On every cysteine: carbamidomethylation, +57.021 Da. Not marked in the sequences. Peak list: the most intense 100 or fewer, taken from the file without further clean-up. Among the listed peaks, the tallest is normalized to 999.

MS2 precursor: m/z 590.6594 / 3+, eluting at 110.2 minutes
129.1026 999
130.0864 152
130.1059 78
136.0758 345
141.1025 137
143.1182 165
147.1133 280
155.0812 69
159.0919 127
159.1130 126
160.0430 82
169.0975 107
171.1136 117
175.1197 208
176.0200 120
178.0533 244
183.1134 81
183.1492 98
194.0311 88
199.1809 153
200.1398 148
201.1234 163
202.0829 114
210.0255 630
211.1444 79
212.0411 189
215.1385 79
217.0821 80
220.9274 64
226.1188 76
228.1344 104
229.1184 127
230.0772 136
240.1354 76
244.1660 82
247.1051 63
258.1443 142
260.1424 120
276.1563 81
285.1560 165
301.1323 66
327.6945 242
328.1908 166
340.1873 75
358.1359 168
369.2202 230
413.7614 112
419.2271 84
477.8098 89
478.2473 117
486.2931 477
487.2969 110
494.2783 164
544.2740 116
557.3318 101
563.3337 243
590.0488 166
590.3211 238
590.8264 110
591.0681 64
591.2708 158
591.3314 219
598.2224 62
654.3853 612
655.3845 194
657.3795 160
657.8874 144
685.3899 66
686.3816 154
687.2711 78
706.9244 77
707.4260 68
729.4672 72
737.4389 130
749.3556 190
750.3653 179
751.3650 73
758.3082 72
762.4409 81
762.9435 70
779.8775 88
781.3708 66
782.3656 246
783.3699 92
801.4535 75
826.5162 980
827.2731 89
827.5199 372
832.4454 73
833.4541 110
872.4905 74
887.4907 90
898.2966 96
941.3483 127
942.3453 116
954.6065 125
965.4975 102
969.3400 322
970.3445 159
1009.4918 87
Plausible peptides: {"NDQVDLMKPGATVILR": 0.99}
Chemical formula: C76H132N22O24S; Precursor error: +3.3 ppm; Intensity explained: 19%; Species: Arabidopsis thaliana; Observed mass: 1768.956 Da; Order not fixed by the main ion series: N1-D2, D5-M7, G10-L15
Marked peaks:
y1	175.1197
a2	202.0829
b2	230.0772
b3	358.1359
y8^2	413.7614
y9^2	477.8098
y12^2	657.3795
y12^2 13C	657.8874
y13^2	706.9244
y13^2 13C	707.4260
y7	729.4672
y14-NH3^2	762.4409
y14-NH3^2 13C	762.9435
y8	826.5162
y8 13C	827.5199
y9	954.6065

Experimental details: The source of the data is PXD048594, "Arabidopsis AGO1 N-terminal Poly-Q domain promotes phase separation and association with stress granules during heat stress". This one is from Arabidopsis thaliana. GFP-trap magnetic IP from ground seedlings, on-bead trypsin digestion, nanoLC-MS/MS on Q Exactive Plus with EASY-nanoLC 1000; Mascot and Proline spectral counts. Experimental condition: material: seedlings, GFP immunoprecipitate. Enzymatic digestion was performed using trypsin. The instrument used was Q Exactive Plus.